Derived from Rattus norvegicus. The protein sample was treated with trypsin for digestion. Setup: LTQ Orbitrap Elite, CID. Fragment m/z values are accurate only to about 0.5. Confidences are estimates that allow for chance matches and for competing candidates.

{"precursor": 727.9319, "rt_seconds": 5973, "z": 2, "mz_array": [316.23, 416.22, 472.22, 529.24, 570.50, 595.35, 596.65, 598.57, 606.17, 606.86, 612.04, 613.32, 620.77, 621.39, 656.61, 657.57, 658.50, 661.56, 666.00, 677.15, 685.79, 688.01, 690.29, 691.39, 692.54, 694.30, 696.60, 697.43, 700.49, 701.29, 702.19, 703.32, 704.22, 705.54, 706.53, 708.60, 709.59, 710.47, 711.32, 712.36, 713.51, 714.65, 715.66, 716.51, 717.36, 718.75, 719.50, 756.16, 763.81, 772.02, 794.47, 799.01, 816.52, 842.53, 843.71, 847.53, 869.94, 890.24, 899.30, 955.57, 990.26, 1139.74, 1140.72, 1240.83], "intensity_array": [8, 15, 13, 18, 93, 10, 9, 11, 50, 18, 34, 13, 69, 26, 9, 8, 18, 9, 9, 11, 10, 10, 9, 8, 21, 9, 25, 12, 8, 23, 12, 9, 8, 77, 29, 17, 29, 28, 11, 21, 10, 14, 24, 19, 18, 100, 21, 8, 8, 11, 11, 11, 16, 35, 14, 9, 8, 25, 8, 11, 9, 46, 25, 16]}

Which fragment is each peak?
- y3 +QLR, 416.22
- y4 +L, 529.24
- y5 +E, 658.50
- y7 +LA, 842.53
- y8 +I, 955.57
- y10 +PS, 1139.74
- y10²⁺, 570.50
- y11 +T, 1240.83
- y11²⁺, 620.77
- b3 +TLT, 316.23
- b6 +PSI, 613.32
- y11-H2O²⁺, 612.04
- b6-H2O, 595.35
- a5, 472.22
- prec-H2O²⁺, 718.75
- y7 iso1, 843.71
- y10 iso1, 1140.72

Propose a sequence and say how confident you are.
* TLTPSILAELQLR	0.99

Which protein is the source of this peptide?
Serine protease HTRA2, mitochondrial (Htra2, F7FLZ6), residues 368 to 380.

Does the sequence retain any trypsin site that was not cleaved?
No missed sites.